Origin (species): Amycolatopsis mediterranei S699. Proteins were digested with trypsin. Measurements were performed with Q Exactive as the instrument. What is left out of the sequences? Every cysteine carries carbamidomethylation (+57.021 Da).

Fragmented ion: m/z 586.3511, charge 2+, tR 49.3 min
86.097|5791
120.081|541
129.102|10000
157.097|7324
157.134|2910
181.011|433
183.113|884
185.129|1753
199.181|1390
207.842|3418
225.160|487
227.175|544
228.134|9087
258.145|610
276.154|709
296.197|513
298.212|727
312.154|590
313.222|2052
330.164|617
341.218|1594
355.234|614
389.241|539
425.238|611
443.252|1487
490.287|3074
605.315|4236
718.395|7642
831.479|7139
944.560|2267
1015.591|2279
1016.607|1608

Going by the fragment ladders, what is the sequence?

The precursor at m/z 586.3511, charge 2+, has a neutral mass of 1170.688 Da.

The y ladder begins at 19.018 (water plus a proton) and is read from the C-terminus:
y2 276.154: +257.136 = a gap consistent with A + W, or E + K, or R + T
y3 389.241: +113.087 = L/I
y4 490.287: +101.046 = T
y5 605.315: +115.028 = D
y6 718.395: +113.080 = L/I
y7 831.479: +113.084 = L/I
y8 944.560: +113.081 = L/I
y9 1015.591: +71.031 = A
From the final y ion to the whole peptide (MH+): 156.10 = a gap consistent with R, or G + V

The b series is read from the N-terminus and starts from a proton (1.007):
b(n) 157.097: +156.090 = a gap consistent with R, or G + V
b(n) 228.134: +71.037 = A
b(n) 341.218: +113.084 = L/I

Combined: [156.090]ALLLDTL[257.136]. These steps give only the mass of each gap. L stands for leucine or isoleucine, which have the same mass.

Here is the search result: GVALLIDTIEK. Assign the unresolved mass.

The gap of 156.090 is GV, calculated 156.090.
The gap of 257.136 is EK, calculated 257.138.
The peptide's calculated mass is 1170.686 Da.

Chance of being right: 99%
Fragment annotation: imm L/I at 86.097 | a2 at 129.102 | b2 at 157.097 | int AL-CO at 157.134 | int AL at 185.129 | int LL-CO at 199.181 | int LL at 227.175 | b3 at 228.134 | y2-H2O at 258.145 | y2 at 276.154 | int ALL at 298.212 | int IDT-H2O at 312.154 | a4 at 313.222 | int IDT at 330.164 | b4 at 341.218 | y3 at 389.241 | int LIDT at 443.252 | y4 at 490.287 | y5 at 605.315 | y6 at 718.395 | y7 at 831.479 | y8 at 944.560 | y9 at 1015.591